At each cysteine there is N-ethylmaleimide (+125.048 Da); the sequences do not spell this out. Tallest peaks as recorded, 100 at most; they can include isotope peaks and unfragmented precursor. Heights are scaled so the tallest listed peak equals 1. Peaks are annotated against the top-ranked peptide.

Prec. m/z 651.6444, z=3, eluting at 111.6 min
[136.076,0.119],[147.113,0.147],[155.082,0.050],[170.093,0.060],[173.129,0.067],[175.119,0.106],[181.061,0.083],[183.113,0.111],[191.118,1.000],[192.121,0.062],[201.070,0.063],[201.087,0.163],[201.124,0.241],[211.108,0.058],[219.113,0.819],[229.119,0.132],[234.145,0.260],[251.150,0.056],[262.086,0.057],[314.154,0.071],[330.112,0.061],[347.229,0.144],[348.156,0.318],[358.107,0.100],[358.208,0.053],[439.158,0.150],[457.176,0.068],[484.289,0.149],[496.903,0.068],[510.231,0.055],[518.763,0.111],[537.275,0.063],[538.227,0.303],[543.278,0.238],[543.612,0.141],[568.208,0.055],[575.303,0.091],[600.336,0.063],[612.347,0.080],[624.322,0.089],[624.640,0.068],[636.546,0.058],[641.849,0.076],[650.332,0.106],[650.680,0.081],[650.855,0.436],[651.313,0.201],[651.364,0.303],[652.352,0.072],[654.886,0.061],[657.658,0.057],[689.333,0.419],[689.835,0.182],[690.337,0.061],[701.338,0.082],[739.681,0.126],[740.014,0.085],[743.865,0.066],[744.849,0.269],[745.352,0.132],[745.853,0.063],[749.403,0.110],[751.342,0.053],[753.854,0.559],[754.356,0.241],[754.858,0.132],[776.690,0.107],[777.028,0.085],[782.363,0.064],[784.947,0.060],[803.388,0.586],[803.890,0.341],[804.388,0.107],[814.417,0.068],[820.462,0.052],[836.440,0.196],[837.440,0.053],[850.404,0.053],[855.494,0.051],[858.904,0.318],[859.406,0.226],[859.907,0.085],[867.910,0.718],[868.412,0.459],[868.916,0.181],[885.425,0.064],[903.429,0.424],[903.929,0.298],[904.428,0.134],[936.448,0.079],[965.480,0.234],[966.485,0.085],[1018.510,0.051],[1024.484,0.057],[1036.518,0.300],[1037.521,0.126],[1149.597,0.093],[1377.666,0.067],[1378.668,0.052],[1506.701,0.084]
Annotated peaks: y1 +K at 147.11; y2 +S at 234.15; y3 +L at 347.23; y4 +H at 484.29; y5 +Q at 612.35; y6 +H at 749.40; y7 +S at 836.44; y8 +E at 965.48; y9 +A at 1036.52; y9^2 at 518.76; y10 +L at 1149.60; y10^2 at 575.30; y11 +C at 1377.67; y11^2 at 689.33; y12 +E at 1506.70; y12^2 at 753.85; y13^2 +V at 803.39; y14^2 +E at 867.91; y15^2 +A at 903.43; b2 +FA at 219.11; b3 +E at 348.16; y9-18 at 1018.51; y12-18^2 at 744.85; y14-18^2 at 858.90; a2 at 191.12; int(LS-28) at 173.13; int(LS-18) at 183.11; int(AE) at 201.09; int(LS) at 201.12; int(EV-18) at 211.11; int(EV) at 229.12; int(HL) at 251.15; int(EC-28) at 330.11; int(EC) at 358.11; int(VEC) at 457.18; a2+i at 192.12; y11^2+i at 689.84; y11^2+2i at 690.34; y12-18^2+i at 745.35; y12-18^2+2i at 745.85; y12^2+i at 754.36; y12^2+2i at 754.86; y13^2+i at 803.89; y13^2+2i at 804.39; y7+i at 837.44; y14-18^2+i at 859.41; y14-18^2+2i at 859.91; y14^2+i at 868.41; y14^2+2i at 868.92; y15^2+i at 903.93; y15^2+2i at 904.43; y8+i at 966.49; y9+i at 1037.52; y11+i at 1378.67
Putative peptide: FAEVECLAESHQHLSK (near certain, 99%)
Molecular formula: C85H129N23O28S
Calculated monoisotopic mass: 1951.9098 Da
Precursor error: +0.8 ppm
Intensity explained: 72%
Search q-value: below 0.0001
Observed mass: 1951.911 Da
Residues the ladder does not order: none

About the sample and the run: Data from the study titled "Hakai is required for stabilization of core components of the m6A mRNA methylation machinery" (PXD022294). The sample was prepared from Drosophila melanogaster. Sample details: strain: S2R+; material: cells; genotype: control knockdown (lacZ dsRNA). Digest: trypsin. The instrument was Q Exactive Plus, and the fragmentation method was HCD.